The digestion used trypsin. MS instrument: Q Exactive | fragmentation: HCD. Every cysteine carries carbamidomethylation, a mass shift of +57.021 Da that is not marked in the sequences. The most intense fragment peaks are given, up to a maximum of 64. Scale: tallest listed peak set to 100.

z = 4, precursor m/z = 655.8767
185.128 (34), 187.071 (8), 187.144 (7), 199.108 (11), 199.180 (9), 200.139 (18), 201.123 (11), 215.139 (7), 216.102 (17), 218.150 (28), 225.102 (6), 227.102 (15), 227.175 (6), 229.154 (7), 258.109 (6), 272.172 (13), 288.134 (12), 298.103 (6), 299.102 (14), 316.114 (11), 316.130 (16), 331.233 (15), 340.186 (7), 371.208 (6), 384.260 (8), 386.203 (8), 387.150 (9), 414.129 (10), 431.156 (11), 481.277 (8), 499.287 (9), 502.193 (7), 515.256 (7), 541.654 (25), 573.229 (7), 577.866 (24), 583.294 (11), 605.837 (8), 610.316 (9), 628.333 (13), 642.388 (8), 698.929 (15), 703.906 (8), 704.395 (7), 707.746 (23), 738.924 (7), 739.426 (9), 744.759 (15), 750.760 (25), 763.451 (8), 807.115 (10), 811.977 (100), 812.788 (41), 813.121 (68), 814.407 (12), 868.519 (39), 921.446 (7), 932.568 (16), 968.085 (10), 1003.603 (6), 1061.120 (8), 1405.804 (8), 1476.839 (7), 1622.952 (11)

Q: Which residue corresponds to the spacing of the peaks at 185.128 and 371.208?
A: A difference of 186.080 is observed; it matches tryptophan (W), residue mass 186.079.

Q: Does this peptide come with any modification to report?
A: No, none to report.

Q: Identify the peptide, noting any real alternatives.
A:
- ALWEDAAKLPEIEIRKPESILAK (prob. 99%)

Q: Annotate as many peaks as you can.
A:
  811.977 y14^2
  813.121 y21^3 iso1
  812.788 y21^3
  868.519 y15^2
  185.128 b2
  218.150 y2
  541.654 y14^3
  750.760 y20^3
  577.866 y10^2
  707.746 y19^3
  200.139 y2-H2O
  316.130 internal WE
  932.568 y16^2
  698.929 y12^2
  331.233 y3
  227.102 internal PE
  288.134 internal WE-CO
  316.114 internal EDA
  1622.952 y14
  199.108 internal PE-CO
  431.156 internal WED
  201.123 y2-NH3
  968.085 y17^2
  387.150 internal EDAA
  199.180 internal IL-CO
  1061.120 y19^2
  187.071 internal DA
  384.260 internal AAKL
  763.451 y13^2
  386.203 internal DAAK
  642.388 y11^2
  502.193 internal WEDA
  340.186 internal LPE
  371.208 b3
  227.175 internal IL
  258.109 internal DAA
  1003.603 y18^2
  298.103 internal EDA-H2O

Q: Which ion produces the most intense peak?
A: The peak at m/z 811.977 is y14^2: the last 14 residues (PEIEIRKPESILAK), charge 2+.

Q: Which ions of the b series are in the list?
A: b2 and b3.